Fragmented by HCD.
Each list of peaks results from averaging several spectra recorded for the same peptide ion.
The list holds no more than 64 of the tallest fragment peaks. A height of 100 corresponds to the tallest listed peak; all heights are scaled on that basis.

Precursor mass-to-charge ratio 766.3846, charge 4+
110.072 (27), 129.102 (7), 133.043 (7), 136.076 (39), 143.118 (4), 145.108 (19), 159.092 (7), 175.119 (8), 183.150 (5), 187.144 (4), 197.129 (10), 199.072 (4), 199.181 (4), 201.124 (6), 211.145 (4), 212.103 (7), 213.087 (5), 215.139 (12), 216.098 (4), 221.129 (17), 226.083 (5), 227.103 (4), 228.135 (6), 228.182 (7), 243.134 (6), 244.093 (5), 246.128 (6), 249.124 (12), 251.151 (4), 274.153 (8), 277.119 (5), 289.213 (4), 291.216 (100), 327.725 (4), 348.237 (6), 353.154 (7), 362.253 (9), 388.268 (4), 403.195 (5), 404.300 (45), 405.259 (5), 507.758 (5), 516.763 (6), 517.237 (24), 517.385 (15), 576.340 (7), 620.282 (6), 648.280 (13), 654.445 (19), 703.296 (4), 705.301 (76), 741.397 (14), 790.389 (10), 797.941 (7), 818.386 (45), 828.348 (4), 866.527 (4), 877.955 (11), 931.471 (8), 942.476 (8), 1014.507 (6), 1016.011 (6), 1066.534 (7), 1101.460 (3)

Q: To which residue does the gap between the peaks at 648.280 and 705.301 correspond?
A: gap=57.021; residue=glycine (G); residue mass=57.021

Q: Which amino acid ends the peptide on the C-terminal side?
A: That is lysine (K).

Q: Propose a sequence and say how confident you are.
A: (+144.10)-EENMGIITFEC(+57.02)ITNDREPDHLIK(+144.10)
Chance of being right: 99%

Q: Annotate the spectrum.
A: 291.216 -> y1, 705.301 -> b5, 818.386 -> b6, 404.300 -> y2, 110.072 -> immonium H, 517.237 -> b3, 145.108 -> tag ion, 654.445 -> y4, 221.129 -> internal TF-CO, 517.385 -> y3, 741.397 -> y11^2, 648.280 -> b4, 249.124 -> internal TF, 215.139 -> internal IT, 877.955 -> y13^2, 790.389 -> a6, 197.129 -> internal IT-H2O, 931.471 -> b7, 274.153 -> b1, 942.476 -> y14^2, 133.043 -> immonium C(cam), 797.941 -> y12^2, 576.340 -> y8^2, 1066.534 -> y16^2, 1016.011 -> y15^2, 1014.507 -> b8-H2O, 620.282 -> a4, 244.093 -> internal EN, 277.119 -> internal FE, 226.083 -> internal EN-H2O, 213.087 -> internal PD, 403.195 -> b2, 866.527 -> y6, 251.151 -> internal HL, 216.098 -> internal TN, 187.144 -> internal IT-CO, 227.103 -> internal EP, 327.725 -> y4^2

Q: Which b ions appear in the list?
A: b1, b2, b3, b4, b5, b6 and b7.

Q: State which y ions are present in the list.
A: y1, y2, y3, y4, y6, y8, y11, y12, y13, y14, y15 and y16.

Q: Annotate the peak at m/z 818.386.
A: It is b6 at m/z 818.386: the first 6 residues (EENMGI), charge 1+.